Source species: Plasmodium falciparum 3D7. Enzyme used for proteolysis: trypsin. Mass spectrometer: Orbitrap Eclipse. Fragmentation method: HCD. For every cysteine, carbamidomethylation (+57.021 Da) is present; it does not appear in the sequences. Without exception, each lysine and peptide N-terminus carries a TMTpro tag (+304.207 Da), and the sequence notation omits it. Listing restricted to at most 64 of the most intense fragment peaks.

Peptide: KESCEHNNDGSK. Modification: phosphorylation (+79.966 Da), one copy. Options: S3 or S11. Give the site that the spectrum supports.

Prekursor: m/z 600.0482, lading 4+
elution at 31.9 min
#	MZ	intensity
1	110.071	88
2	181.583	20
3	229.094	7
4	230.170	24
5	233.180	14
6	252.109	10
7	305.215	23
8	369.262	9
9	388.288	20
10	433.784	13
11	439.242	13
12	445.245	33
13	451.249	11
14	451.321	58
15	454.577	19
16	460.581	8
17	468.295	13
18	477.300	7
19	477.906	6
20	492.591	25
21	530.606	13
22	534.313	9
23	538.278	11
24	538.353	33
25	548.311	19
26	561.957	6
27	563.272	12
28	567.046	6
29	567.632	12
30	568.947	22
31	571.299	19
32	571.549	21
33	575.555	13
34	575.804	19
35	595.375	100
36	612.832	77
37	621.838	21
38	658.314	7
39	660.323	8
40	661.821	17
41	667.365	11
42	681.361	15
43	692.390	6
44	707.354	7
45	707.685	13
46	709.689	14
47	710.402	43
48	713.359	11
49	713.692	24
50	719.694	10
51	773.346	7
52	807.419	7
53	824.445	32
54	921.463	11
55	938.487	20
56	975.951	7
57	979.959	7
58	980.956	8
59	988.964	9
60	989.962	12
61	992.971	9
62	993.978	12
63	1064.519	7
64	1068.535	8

The modification resides on S3; written in full, KES[Phospho]CEHNNDGSK. The evidence from y_2 at 538.353, y_3 at 595.375 and y_4 at 710.402 fits S3 and not S11.

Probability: 0.99
Peak assignments:
y_3: 595.375
immonium H: 110.071
b_5-H3PO4^2+: 612.832
y_1: 451.321
y_4: 710.402
y_2: 538.353
y_5: 824.445
cleaved tag: 305.215
y_6: 938.487
b_4-H3PO4^2+: 548.311
parent-H3PO4^4+ 13C: 575.804
b_5^2+: 661.821
b_6-H3PO4^2+: 681.361
parent-H3PO4^4+: 575.555
b_2^2+: 433.784
b_3-H3PO4^2+: 468.295
y_7^2+: 538.278
y_6-NH3: 921.463
int. HN: 252.109
b_1^2+: 369.262
y_5-NH3: 807.419
int. NN: 229.094
y_4-H2O: 692.390